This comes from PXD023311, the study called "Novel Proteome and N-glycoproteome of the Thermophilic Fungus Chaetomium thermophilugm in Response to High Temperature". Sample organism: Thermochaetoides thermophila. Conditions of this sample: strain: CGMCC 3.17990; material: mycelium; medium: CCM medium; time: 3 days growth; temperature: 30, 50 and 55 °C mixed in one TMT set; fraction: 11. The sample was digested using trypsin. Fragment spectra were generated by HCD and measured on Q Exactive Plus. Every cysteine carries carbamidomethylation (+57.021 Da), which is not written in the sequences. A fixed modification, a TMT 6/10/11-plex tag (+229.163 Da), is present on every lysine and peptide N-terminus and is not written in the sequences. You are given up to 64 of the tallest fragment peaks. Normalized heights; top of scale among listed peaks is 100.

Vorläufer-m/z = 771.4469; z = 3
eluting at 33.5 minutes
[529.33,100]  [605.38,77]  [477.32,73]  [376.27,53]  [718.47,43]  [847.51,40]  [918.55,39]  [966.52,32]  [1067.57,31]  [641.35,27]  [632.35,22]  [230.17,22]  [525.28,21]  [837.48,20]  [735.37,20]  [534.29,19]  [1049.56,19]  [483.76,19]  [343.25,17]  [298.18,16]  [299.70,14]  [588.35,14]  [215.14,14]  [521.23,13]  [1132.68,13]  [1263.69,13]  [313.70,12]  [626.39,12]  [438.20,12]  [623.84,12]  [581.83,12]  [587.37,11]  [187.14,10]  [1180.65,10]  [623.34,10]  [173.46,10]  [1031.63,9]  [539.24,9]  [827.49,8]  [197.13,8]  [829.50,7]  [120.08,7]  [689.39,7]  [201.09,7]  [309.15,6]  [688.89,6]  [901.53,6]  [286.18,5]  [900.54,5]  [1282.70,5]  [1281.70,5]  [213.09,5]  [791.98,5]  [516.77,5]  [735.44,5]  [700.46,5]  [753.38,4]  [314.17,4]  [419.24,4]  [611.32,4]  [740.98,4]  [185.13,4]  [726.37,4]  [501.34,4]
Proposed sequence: LWPPNETITLAELQTK
Estimated probability: 99%
PTMs: only the fixed ones
Mass error: -0.2 ppm
Source protein: O-methyltransferase C-terminal domain-containing protein (CTHT_0014040, G0S1L6)
Position in protein: 179-194
Neutral mass: 2311.319 Da
Order not fixed by the main ion series: P4-N5
Ions assigned:
[529.33,100](b2)  [605.38,77](y3)  [477.32,73](y2)  [376.27,53](y1)  [718.47,43](y4)  [847.51,40](y5)  [918.55,39](y6)  [966.52,32](b6)  [1067.57,31](b7)  [641.35,27](?)  [632.35,22](?)  [230.17,22](cleaved tag)  [525.28,21](?)  [837.48,20](b5)  [735.37,20](?)  [534.29,19](?)  [1049.56,19](b7-H2O)  [483.76,19](?)  [343.25,17](b1)  [298.18,16](?)  [299.70,14](?)  [588.35,14](y3-NH3)  [215.14,14](internal TI)  [521.23,13](?)  [1132.68,13](y8)  [1263.69,13](b9-H2O)  [313.70,12](?)  [626.39,12](b3)  [438.20,12](internal PPNE)  [623.84,12](?)  [581.83,12](?)  [587.37,11](y3-H2O)  [187.14,10](internal TI-CO)  [1180.65,10](b8)  [623.34,10](?)  [173.46,10](?)  [1031.63,9](y7)  [539.24,9](internal PPNET)  [827.49,8](?)  [197.13,8](internal TI-H2O)  [829.50,7](y5-H2O)  [120.08,7](?)  [689.39,7](?)  [201.09,7](internal AE)  [309.15,6](internal PPN)  [688.89,6](?)  [901.53,6](?)  [286.18,5](internal TLA)  [900.54,5](y6-H2O)  [1282.70,5](b9 M+1)  [1281.70,5](b9)  [213.09,5](?)  [791.98,5](?)  [516.77,5](?)  [735.44,5](?)  [700.46,5](y4-H2O)  [753.38,4](?)  [314.17,4](internal LAE)  [419.24,4](?)  [611.32,4](?)  [740.98,4](?)  [185.13,4](internal LA)  [726.37,4](?)  [501.34,4](a2)